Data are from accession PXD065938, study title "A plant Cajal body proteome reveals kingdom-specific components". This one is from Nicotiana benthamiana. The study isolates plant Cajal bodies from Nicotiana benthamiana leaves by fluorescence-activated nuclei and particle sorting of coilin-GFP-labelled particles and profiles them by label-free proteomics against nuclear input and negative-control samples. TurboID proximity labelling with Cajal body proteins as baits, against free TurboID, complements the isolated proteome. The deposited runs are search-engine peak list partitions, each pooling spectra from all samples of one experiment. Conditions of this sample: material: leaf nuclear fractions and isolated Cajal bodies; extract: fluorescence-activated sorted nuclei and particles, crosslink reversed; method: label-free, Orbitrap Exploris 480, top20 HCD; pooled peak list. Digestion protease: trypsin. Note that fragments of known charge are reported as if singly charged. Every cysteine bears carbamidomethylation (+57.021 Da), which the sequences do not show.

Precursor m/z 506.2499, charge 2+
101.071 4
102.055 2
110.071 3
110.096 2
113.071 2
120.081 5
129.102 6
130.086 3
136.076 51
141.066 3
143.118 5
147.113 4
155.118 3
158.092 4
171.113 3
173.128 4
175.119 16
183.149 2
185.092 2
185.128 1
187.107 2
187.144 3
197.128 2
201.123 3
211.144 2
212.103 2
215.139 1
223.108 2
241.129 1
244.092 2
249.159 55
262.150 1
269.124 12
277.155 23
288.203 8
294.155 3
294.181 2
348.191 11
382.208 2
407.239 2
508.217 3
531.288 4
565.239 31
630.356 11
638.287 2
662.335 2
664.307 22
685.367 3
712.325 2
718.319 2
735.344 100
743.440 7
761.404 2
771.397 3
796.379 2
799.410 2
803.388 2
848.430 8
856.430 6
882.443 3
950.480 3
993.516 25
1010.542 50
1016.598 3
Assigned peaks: 175.119 y(1) | 508.217 y(4) | 565.239 y(5) | 664.307 y(6) | 735.344 y(7) | 848.430 y(8) | 277.155 b(2) | 348.191 b(3) | 158.092 y(1)-NH3 | 718.319 y(7)-NH3 | 249.159 a(2) | 143.118 AV-CO internal | 171.113 AV internal | 185.128 IA internal | 136.076 imm(Y)
Proposed sequence: YIAVGSMDR - very strong, 99%
Precursor mass error: -0.3 ppm
Share of listed intensity explained: 60%
Bond coverage: 6 of 8
Stretches of unproven order: S6-D8